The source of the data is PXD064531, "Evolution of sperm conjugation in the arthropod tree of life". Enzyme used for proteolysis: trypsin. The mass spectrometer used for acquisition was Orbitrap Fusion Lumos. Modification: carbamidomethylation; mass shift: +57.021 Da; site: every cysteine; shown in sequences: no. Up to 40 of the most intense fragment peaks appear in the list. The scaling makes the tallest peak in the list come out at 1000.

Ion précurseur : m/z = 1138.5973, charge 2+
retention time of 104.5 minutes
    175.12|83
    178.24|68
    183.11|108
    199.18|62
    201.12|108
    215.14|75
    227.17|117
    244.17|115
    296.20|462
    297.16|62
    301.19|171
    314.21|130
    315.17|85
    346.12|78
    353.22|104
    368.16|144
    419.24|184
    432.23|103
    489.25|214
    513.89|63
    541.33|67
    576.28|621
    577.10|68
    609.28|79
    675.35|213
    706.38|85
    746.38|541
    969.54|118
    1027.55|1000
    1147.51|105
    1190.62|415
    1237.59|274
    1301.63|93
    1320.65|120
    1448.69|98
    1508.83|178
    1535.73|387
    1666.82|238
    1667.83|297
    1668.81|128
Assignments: 244.17 (y2+ +PK), 301.19 (y3+ +G), 432.23 (y4+ +M), 489.25 (y5+ +G), 576.28 (y6+ +S), 675.35 (y7+ +V), 746.38 (y8+ +A), 1027.55 (y11+ +PAI), 1190.62 (y12+ +Y), 1448.69 (y14+ +EE), 1535.73 (y15+ +S), 201.12 (b2+ +VT), 314.21 (b3+ +L), 183.11 (b2-H2O+), 296.20 (b3-H2O+), 199.18 (LL-CO internal), 215.14 (TL internal), 227.17 (LL internal), 315.17 (LSN internal), 346.12 (SEE internal)
Potential peptides:
* VTLLSNLSEEYPAIAVSGMGPK, 99%
Calculated monoisotopic mass: 2275.1770 Da; Precursor mass error: +1.3 ppm; Share of listed intensity explained: 67%; Bonds covered: 13 of 21; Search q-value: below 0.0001; Precursor neutral mass: 2275.180 Da; Residues the ladder does not order: V1-T2, L4-L7, P12-I14, P21-K22